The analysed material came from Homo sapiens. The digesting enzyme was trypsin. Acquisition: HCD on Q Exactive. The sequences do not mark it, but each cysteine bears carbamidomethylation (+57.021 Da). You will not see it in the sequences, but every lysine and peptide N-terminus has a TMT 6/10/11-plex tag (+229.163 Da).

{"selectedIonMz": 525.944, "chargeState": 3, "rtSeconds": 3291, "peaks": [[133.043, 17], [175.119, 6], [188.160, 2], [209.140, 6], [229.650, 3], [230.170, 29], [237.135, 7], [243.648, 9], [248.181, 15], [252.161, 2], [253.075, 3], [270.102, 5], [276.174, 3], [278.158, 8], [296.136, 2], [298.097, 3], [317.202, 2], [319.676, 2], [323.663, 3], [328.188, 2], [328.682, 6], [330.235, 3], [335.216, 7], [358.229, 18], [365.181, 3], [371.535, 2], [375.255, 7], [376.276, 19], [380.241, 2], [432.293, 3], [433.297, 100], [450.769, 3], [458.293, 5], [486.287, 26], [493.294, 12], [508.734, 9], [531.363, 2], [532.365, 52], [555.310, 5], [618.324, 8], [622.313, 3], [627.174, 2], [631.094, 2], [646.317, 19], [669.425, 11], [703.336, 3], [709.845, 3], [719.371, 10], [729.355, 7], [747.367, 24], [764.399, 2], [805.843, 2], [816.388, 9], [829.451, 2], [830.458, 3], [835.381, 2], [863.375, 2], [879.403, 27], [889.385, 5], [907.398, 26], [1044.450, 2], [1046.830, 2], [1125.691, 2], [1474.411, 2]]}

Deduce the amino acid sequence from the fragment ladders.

Given a precursor m/z of 525.944 and a charge of 3+, the neutral mass equals 1574.810 Da.

y ions read from the C-terminal end; the starting point is water plus a proton (19.018):
y1 376.276: +357.258 = K(+229.16)
y2 433.297: +57.021 = G
y3 532.365: +99.068 = V
y4 669.425: +137.060 = H
y5 829.451: +160.026 = C(+57.02)
The last y ion falls 746.37 short of MH+, which corresponds to a gap that this step does not resolve

b ions: N-terminus first, starting mass one proton (1.007):
b1 358.229: +357.222 = Q with the terminal +229.16
b2 486.287: +128.058 = Q
b3 646.317: +160.030 = C(+57.02)
b4 747.367: +101.050 = T
b5 907.398: +160.031 = C(+57.02)
b6 1044.450: +137.052 = H
Difference between MH+ less water and the last b ion: 513.36 = perhaps K(+229.16) + R (order unknown)

The spectrum matches QQCTCHVGK, whose calculated mass is 1574.806 Da.

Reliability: almost certain, 99%
Peak annotations:
433.297,y2
532.365,y3
230.170,intact tag
879.403,a5
907.398,b5
486.287,b2
747.367,b4
646.317,b3
376.276,y1
358.229,b1
133.043,immonium C(cam)
669.425,y4
719.371,a4
618.324,a3
729.355,b4-H2O
335.216,y4^2
237.135,int. HV
209.140,int. HV-CO
889.385,b5-H2O
458.293,a2
270.102,int. CH-CO
330.235,a1
298.097,int. CH
1044.450,b6
829.451,y5